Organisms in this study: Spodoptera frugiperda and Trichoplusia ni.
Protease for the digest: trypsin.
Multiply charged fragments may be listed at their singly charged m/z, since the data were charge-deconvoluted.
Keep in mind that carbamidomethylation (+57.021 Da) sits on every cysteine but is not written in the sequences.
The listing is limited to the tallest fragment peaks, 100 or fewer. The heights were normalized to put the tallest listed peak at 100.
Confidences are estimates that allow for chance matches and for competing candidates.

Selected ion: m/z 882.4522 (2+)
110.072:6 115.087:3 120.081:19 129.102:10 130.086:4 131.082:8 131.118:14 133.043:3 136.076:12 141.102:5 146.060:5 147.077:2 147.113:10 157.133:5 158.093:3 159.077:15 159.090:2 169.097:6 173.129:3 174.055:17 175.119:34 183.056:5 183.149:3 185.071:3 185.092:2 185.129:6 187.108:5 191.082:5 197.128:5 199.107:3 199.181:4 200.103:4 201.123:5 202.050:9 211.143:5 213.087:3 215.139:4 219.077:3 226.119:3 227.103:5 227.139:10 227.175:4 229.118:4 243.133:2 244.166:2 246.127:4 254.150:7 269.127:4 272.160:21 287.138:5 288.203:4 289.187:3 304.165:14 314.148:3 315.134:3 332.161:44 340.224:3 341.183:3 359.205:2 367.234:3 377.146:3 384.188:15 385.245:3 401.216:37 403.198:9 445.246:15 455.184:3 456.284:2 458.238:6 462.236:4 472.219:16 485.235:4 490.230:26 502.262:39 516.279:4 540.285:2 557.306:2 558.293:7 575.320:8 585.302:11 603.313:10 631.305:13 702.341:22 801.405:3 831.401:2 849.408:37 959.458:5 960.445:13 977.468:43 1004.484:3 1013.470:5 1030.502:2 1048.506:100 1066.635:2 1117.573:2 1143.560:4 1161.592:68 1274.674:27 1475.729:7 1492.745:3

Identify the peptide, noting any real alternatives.
SALW(diox)LLAQFAETPER [high]

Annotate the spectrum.
120.081,immonium F
131.082,a_2
157.133,int. AL-CO
158.093,y_1-NH3
159.077,b_2
159.090,immonium W
175.119,y_1
185.129,int. AL
199.107,int. TP
199.181,int. LL-CO
200.103,int. AQ
227.103,int. PE
227.175,int. LL
244.166,a_3
254.150,b_3-H2O
272.160,b_3
287.138,y_2-NH3
304.165,y_2
332.161,int. LW(diox)
384.188,y_3-NH3
401.216,y_3
403.198,int. ALW(diox)
445.246,int. LW(diox)L
462.236,a_4
472.219,b_4-H2O
485.235,y_4-NH3
490.230,b_4
502.262,y_4
516.279,int. ALW(diox)L
575.320,a_5
585.302,b_5-H2O
603.313,b_5
631.305,y_5
702.341,y_6
831.401,y_7-H2O
849.408,y_7
959.458,y_8-H2O
960.445,y_8-NH3
977.468,y_8
1030.502,y_9-H2O
1048.506,y_9
1161.592,y_10
1274.674,y_11
1475.729,y_12-NH3
1492.745,y_12

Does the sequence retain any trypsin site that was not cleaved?
The peptide contains none.